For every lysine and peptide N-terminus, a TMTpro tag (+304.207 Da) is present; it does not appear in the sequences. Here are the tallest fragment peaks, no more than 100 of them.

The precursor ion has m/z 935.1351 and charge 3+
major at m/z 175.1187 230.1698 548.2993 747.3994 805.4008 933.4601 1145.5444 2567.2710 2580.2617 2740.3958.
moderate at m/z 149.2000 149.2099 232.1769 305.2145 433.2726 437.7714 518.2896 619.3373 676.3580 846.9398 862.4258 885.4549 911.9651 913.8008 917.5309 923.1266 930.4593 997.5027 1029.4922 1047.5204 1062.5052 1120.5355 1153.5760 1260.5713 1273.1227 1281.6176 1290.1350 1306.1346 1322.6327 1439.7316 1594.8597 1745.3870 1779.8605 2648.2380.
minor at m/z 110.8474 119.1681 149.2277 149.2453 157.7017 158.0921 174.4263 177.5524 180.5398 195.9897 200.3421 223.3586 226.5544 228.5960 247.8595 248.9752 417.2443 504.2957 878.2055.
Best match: QDQELEKDM[Oxidation]EADQTTLER
P(correct): 0.99
PTMs: oxidation on M9; Formula: C103[13C]14H193N27[15N]4O45S; Monoisotopic mass: 2802.3839 Da; Bond coverage: 14 of 17; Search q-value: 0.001; Source protein: ATP-binding cassette sub-family C member 9 (Abcc9, P70170); Residues: 914-931; Protein's organism: Mus musculus; Observed mass: 2802.383 Da; Order taken from the database: L5-E6, K7-D8, L16-E17
Interpreted peaks: 175.1187: y1, 417.2443: y3, 518.2896: y4, 619.3373: y5, 747.3994: y6, 862.4258: y7, 933.4601: y8, 1062.5052: y9, 433.2726: b1, 548.2993: b2, 676.3580: b3, 805.4008: b4, 1047.5204: b6, 1594.8597: b8, 158.0921: y1-NH3, 1145.5444: y10-CH4SO, 1260.5713: y11-CH4SO, 1306.1346: b17-H2O^2, 913.8008: precursor-CH4SO^3, 305.2145: cleaved tag

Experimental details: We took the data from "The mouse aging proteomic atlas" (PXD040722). Sampled organism(s): Mus musculus. Conditions of this sample: strain: C57BL/6J; genotype: wild type; mixed in run: ages 6, 15, 24 and 30 months. Protease used: trypsin. Instrument used: Orbitrap Fusion Lumos.